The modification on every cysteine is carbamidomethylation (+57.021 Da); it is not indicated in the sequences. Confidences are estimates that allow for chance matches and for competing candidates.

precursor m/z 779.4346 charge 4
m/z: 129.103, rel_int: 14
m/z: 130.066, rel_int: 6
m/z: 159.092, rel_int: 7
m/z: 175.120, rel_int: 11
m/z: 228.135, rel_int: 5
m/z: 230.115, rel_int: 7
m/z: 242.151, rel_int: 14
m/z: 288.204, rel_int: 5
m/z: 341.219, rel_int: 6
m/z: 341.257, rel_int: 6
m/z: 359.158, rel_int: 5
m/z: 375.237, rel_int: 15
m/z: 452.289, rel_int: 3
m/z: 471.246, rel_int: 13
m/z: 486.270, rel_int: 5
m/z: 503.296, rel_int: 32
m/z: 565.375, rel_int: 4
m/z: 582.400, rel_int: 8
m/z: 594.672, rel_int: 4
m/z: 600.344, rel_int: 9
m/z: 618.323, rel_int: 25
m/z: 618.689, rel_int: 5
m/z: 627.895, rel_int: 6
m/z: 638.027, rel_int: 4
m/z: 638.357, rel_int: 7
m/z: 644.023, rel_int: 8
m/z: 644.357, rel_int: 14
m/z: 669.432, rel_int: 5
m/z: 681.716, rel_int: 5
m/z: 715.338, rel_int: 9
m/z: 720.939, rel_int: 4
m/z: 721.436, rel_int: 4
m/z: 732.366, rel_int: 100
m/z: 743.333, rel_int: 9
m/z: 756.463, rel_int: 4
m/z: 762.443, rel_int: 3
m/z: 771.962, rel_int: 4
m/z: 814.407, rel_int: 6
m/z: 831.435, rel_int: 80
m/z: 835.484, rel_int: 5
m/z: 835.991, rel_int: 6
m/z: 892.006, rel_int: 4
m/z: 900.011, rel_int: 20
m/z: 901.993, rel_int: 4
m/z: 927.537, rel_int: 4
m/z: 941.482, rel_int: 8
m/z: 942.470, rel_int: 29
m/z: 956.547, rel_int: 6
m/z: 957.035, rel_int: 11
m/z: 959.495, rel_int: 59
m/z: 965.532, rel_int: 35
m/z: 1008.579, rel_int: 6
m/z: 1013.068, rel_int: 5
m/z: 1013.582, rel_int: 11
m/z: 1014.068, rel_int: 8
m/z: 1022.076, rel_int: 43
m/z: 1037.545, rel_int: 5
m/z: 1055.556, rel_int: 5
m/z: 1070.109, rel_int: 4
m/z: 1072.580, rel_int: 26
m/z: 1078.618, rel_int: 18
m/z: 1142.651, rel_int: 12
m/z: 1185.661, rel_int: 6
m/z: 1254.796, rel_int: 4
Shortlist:
#1 KLVQLSSKEKIWTQEMLLQVNDQSLR [99%]
Elemental formula: C137H232N38O42S
Calculated mass: 3113.6907 Da
Explained intensity: 86%
Bond coverage: 18 of 25
Protein match: Epidermal growth factor receptor kinase substrate 8-like protein 2 (EPS8L2, Q9H6S3)
Location: 77-102
Neutral mass: 3113.709 Da
What each peak is:
159.092  W immonium
175.120  y1+
228.135  internal VQ
230.115  internal TQ
242.151  internal QL
288.204  y2+
341.219  internal LVQ
341.257  b3+
359.158  internal TQE
375.237  y3+
452.289  b4-NH3+
471.246  y8-H2O++
486.270  y4-NH3+
503.296  y4+
565.375  b5-NH3+
582.400  b5+
600.344  b15+++
618.323  y5+
627.895  b11++
644.023  b16+++
644.357  b16+++ iso1
669.432  b6+
681.716  b17+++
715.338  y6-NH3+
720.939  b12++
721.436  b12++ iso1
732.366  y6+
756.463  b7+
814.407  y7-NH3+
831.435  y7+
835.484  b14++
835.991  b14++ iso1
900.011  b15++
941.482  y8-H2O+
942.470  y8-NH3+
959.495  y8+
965.532  b16++
1013.068  b17-H2O++
1022.076  b17++
1055.556  y9-NH3+
1070.109  b18-NH3++
1072.580  y9+
1078.618  b18++
1142.651  b19++
1185.661  y10+

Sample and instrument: The sample derives from Homo sapiens. Proteins were digested with trypsin. Fragmentation = HCD.